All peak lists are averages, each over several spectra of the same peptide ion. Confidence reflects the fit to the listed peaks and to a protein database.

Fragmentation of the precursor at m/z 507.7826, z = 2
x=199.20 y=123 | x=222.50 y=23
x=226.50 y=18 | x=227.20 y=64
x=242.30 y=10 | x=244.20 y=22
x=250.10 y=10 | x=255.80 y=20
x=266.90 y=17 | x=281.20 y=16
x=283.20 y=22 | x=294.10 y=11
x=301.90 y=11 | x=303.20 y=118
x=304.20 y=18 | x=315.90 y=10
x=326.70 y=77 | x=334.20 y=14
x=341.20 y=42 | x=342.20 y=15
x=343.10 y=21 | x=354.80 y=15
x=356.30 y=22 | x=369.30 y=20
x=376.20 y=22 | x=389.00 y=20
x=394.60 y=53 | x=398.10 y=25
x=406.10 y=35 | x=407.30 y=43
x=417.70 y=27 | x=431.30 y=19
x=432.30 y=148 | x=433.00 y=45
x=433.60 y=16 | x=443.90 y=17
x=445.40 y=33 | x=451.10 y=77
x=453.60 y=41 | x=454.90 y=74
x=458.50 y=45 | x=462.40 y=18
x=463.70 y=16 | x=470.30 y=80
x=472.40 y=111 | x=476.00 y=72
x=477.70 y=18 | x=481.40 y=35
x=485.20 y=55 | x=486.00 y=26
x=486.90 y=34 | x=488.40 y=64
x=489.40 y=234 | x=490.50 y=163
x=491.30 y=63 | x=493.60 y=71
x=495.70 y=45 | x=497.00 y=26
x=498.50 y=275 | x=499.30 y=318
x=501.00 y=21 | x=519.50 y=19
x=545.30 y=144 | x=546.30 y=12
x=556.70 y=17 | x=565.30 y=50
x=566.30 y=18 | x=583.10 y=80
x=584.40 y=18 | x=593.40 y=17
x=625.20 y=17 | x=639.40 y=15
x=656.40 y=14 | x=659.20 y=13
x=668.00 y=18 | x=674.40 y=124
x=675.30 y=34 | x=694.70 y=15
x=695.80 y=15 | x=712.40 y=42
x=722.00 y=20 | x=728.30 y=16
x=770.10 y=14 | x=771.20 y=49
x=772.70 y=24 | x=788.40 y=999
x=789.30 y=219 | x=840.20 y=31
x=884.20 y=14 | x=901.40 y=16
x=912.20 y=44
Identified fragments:
303.20,y2
432.30,y3
545.30,y4
674.40,y5
788.40,y6
227.20,b2
341.20,b3
470.30,b4
712.40,b6
565.30,b5-H2O
199.20,a2
546.30,y4 isotope
675.30,y5 isotope
789.30,y6 isotope
Suggested sequence: LINELEQR - high, 99%
Molecular formula: C43H75N13O15 | Theoretical neutral mass: 1013.5506 Da | Bond coverage: 5 of 7 | From protein: Spindle pole body protein pcp1 (pcp1, Q92351) | Order not fixed by the main ion series: Q7-R8

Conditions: Source organism: Schizosaccharomyces pombe. Precursor fragmentation: CID. Fragments were measured at unit resolution, so match them within 0.5 m/z.